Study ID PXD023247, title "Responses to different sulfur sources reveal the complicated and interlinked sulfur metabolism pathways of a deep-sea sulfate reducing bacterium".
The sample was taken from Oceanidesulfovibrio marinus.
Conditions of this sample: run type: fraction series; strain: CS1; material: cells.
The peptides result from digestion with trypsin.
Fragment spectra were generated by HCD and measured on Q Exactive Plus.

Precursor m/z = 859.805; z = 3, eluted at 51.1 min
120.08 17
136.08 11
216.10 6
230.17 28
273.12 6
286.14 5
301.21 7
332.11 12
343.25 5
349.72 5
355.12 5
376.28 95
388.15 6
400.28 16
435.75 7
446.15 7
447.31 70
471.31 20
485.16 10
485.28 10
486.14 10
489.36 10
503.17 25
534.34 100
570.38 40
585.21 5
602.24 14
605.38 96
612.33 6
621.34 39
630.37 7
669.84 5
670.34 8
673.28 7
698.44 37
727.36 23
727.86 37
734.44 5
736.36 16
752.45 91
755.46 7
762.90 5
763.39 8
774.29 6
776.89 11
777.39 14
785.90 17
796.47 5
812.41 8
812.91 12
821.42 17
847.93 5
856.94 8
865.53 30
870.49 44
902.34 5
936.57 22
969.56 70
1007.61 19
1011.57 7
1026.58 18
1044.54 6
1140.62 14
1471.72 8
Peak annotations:
534.34  y3
605.38  y4
376.28  y1
752.45  y5
447.31  y2
969.56  b8
870.49  b7
570.38  b4
698.44  b5
865.53  y6
230.17  whole tag
936.57  y7
471.31  b3
1007.61  y8
1026.58  b9
120.08  immonium F
400.28  b2
1140.62  b10
332.11  int(TDD)
1471.72  b13
755.46  b6
301.21  b1
446.15  int(NTDD)
216.10  int(NT)
388.15  int(GNTD)
273.12  int(GNT)
734.44  y5-H2O
286.14  int(DVA)
Matches:
1. [TMT6plex]-AVAVQGDVGNTDDVAALFASAK[TMT6plex] [almost certain, 99%]
Elemental formula: C107[13C]8H187N27[15N]2O37 | Monoisotopic mass: 2576.3852 Da | Backbone bonds with an ion: 19 of 21 | Observed mass: 2576.393 Da | Residues whose order the peaks leave open: T11-D13